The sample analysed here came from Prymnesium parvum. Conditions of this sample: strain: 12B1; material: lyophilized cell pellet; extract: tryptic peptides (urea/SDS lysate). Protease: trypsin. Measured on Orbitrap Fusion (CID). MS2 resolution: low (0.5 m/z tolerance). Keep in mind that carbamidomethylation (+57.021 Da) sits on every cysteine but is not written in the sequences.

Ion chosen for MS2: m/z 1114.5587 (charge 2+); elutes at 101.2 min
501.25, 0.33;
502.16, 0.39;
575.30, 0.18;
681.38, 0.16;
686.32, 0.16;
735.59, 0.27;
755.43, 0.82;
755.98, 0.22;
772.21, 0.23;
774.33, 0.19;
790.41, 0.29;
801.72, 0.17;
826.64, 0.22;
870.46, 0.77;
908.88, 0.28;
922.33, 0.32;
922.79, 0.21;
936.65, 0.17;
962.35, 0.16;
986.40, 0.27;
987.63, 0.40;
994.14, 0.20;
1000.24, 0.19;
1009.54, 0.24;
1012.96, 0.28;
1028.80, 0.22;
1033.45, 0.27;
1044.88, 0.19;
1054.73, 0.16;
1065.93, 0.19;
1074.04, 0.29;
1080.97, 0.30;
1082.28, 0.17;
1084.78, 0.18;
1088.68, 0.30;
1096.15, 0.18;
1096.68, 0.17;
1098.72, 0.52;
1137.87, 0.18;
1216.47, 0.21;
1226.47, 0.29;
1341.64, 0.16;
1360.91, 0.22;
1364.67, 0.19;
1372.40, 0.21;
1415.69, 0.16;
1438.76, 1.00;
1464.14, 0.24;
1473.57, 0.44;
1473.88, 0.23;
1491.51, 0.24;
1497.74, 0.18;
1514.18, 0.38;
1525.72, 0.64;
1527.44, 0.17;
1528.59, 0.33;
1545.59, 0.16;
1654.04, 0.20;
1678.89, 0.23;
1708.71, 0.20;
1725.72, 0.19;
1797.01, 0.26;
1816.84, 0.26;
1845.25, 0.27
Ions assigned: 755.43 y(6), 870.46 y(7) +D, 1438.76 y(13), 1525.72 y(14) +S, 1654.04 y(16) +GA, 1816.84 y(17) +Y, 908.88 y(17)++, 575.30 b(5), 790.41 b(8) +GAS, 1216.47 b(12), 1473.57 b(15) +AAD, 1797.01 b(18) +PLL, 686.32 b(7)-NH3, 772.21 b(8)-H2O, 1341.64 y(12) or b(14)-NH3
Plausible peptides:
#1 NPSLYGASPSELAADPLLEQR [0.90]
Modified residues: none | Elemental formula: C97H154N26O34 | Calculated mass: 2227.1121 Da | Explained intensity: 34% | Bond coverage: 8 of 20 | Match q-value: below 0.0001 | Protein match: RNA helicase (AB1Y20_000349, A0AB34K638) | Residues: 982-1002 | Protein's organism: Prymnesium parvum | Order not shown by the fragments: N1-L4, G6-A7, P9-L12, P16-L18, E19-R21